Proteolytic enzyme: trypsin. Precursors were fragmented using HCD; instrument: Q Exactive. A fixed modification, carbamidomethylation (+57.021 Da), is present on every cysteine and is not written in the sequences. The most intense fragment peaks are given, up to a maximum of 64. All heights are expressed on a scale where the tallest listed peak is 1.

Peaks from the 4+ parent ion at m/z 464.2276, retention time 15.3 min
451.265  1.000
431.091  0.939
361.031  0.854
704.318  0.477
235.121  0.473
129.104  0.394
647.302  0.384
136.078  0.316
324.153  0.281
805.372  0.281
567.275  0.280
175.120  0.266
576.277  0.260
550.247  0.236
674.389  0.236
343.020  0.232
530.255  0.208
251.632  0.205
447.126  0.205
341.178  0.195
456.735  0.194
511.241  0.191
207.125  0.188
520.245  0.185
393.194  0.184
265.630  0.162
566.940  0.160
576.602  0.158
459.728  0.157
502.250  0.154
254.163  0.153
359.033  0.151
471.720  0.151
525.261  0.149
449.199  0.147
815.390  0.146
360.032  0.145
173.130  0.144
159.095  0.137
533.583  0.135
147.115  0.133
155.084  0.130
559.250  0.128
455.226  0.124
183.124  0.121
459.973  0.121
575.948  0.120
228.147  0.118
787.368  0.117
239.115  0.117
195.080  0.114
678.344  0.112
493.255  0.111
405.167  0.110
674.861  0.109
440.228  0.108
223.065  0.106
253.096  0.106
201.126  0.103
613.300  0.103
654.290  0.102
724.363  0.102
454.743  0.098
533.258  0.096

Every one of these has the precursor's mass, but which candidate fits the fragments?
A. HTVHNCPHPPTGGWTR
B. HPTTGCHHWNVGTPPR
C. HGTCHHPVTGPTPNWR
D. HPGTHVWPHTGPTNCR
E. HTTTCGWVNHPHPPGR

D, namely HPGTHVWPHTGPTNCR. The counts of b and y ions that match are 2 for A, 2 for B, 2 for C, 15 for D and 2 for E.

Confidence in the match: 99%
Annotation: [(159.095, "imm. W"), (175.120, "y1"), (207.125, "a2"), (235.121, "b2"), (265.630, "b5 2+"), (324.153, "y5 2+"), (393.194, "b4"), (449.199, "y3"), (456.735, "b8 2+"), (459.728, "parent-H2O 4+"), (459.973, "parent-NH3 4+"), (471.720, "y8 2+"), (511.241, "y9-H2O 2+"), (520.245, "y9 2+"), (525.261, "b9 2+"), (530.255, "b5"), (550.247, "y4"), (647.302, "y5"), (678.344, "internal PGTHVW"), (704.318, "y6"), (787.368, "y7-H2O"), (805.372, "y7")]